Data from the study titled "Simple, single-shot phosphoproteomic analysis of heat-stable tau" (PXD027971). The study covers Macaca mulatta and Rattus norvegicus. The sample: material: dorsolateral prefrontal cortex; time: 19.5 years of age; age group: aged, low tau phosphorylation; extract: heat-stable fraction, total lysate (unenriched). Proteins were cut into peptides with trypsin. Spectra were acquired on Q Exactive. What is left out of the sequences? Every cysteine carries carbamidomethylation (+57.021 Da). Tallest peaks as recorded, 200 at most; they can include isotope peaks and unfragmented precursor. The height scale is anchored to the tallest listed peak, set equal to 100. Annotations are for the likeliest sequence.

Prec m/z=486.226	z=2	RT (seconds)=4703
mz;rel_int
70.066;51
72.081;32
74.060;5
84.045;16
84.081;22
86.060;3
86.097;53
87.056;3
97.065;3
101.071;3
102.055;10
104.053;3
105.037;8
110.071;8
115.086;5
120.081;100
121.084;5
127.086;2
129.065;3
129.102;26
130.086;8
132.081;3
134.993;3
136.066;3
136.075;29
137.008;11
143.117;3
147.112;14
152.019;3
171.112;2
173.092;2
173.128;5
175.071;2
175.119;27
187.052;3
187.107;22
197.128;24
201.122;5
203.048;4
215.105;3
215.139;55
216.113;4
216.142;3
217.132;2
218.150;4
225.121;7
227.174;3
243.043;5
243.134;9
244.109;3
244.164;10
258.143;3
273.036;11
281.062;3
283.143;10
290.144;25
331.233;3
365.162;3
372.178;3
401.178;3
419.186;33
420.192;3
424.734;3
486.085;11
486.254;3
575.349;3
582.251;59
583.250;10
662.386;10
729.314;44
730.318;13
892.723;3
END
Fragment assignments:
  84.045 imm E-18
  86.097 imm L/I
  102.055 a1
  120.081 imm F
  121.084 imm F isotope
  136.075 imm Y
  175.119 y1
  215.139 a2
  216.142 a2 isotope
  225.121 b2-18
  243.134 b2
  290.144 y2
  365.162 y5(2+)
  401.178 y3-18
  419.186 y3
  420.192 y3 isotope
  582.251 y4
  583.250 y4 isotope
  729.314 y5
  730.318 y5 isotope
Best hit: ELFYEDR, 99%
Elemental formula: C44H62N10O15 | Bond coverage: 5 of 6 | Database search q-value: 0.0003 | Residues whose order the peaks leave open: E1-L2